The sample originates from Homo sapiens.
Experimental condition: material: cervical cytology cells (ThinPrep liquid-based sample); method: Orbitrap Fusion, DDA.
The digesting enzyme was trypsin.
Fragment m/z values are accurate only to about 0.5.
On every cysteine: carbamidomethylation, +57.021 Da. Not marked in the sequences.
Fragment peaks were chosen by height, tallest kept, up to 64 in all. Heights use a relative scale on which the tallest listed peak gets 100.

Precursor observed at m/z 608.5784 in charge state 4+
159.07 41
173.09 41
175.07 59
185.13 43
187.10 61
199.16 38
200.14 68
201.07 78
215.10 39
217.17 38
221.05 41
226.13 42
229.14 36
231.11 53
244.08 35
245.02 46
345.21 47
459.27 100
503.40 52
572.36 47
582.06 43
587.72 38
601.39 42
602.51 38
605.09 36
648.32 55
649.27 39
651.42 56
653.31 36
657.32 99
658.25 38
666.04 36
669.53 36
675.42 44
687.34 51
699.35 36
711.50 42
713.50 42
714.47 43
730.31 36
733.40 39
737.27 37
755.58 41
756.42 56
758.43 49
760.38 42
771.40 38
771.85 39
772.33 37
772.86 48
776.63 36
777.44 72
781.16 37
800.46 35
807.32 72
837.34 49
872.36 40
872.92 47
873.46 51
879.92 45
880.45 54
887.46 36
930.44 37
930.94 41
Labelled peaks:
m/z 175.07: y1 +R
m/z 345.21: y3 +GL
m/z 459.27: y4 +N
m/z 572.36: y5 +I
m/z 687.34: y6 +D
m/z 758.43: y7 +A
m/z 887.46: y8 +E
m/z 601.39: y11(2+) +QSV
m/z 771.40: y14(2+) +ALR
m/z 648.32: b5
m/z 777.44: b6 +E
m/z 772.86: b13(2+)
m/z 837.34: b14(2+) +E
m/z 872.92: b15(2+) +A
m/z 930.94: b16(2+) +D
Candidate: LKYENELALRQSVEADINGLR (99%)
Chemical formula: C105H175N31O35
Mass error: -0.9 ppm
Intensity explained: 26%
Organism: Homo sapiens
Measured neutral mass: 2430.284 Da